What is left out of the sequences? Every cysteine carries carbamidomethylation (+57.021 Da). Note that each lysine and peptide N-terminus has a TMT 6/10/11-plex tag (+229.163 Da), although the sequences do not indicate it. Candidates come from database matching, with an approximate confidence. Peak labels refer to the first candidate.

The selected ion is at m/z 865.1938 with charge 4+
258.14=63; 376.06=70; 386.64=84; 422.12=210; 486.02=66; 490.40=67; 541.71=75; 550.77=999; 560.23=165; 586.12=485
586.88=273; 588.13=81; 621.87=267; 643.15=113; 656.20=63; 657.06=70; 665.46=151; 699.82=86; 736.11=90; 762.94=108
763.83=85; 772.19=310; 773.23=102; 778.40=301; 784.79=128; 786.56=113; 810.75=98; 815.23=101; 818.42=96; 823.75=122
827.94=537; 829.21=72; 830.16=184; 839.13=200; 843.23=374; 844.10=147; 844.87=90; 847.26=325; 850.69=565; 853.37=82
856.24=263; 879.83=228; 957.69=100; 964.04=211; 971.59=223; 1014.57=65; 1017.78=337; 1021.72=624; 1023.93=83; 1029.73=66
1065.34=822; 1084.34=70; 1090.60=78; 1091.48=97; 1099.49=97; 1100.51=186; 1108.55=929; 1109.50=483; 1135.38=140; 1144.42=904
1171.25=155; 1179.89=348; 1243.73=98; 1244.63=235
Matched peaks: 784.79 (y13(2+)); 850.69 (y14(2+)); 964.04 (y16(2+)); 1021.72 (y17(2+)); 1065.34 (y18(2+)); 1108.55 (y19(2+)); 1144.42 (y20(2+)); 1179.89 (y21(2+)); 772.19 (b4); 843.23 (b5); 1100.51 (b7); 550.77 (b7(2+)); 621.87 (b9(2+)); 879.83 (b14(2+)); 1099.49 (y19-H2O(2+)); 643.15 (b3 or y16(3+)); 773.23 (b4+i); 844.10 (b5+i)
Top hit: WINEAQEAASSDNIMVQYHALGVLYHLR
Match confidence: very high, 99%
Molecular formula: C152[13C]4H238N41[15N]O45S | Calculated monoisotopic mass: 3456.7451 Da | Intensity explained: 51% | From protein: Coatomer subunit gamma-2 (Copg2, Q9QXK3) | Position in protein: 177-204 | Taxon: Mus musculus | Residues the ladder does not order: W1-E4, Q6-E7, N13-I14, V16-R28

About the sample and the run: Organism: Mus musculus. Proteins were subjected to digestion with trypsin. Ions fragmented via CID. Expect fragment mass errors of up to 0.5 m/z.